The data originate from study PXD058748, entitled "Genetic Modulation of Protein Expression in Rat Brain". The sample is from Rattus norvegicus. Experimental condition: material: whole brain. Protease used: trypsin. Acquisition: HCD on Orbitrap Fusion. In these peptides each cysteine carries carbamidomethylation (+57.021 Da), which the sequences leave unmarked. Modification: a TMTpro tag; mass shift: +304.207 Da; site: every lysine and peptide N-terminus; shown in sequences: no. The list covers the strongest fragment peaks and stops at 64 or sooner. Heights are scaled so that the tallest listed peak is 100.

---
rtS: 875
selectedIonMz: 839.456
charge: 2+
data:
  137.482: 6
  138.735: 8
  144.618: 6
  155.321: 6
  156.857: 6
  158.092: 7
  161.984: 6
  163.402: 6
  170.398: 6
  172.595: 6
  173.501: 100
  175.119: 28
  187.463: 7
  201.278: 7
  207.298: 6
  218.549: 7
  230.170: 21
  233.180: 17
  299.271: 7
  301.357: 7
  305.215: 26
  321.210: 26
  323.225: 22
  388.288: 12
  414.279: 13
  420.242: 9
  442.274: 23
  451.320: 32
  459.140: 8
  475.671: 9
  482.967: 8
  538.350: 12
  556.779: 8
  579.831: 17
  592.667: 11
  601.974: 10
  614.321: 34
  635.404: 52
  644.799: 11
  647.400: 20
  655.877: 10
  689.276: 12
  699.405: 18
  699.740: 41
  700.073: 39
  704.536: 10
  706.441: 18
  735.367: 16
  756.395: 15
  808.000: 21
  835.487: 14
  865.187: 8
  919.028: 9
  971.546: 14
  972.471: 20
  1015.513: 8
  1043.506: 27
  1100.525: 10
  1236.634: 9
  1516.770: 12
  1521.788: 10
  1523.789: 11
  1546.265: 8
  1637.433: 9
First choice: HGDAASEAPSK - confident
Mods: only the fixed ones
Calculated mass: 1676.8979 Da
Intensity explained: 30%
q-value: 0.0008
Source protein: Chromogranin-A (Chga, P10354)
Species: Rattus norvegicus
Observed mass: 1676.897 Da
Ion assignments: tag ion = 305.215, a1 = 414.279, b1 = 442.274, y1 = 451.320, y2 = 538.350, b3 = 614.321, y3 = 635.404, y4 = 706.441, b5 = 756.395, y5 = 835.487, b7 = 972.471, a8 = 1015.513, b8 = 1043.506, y10 = 1236.634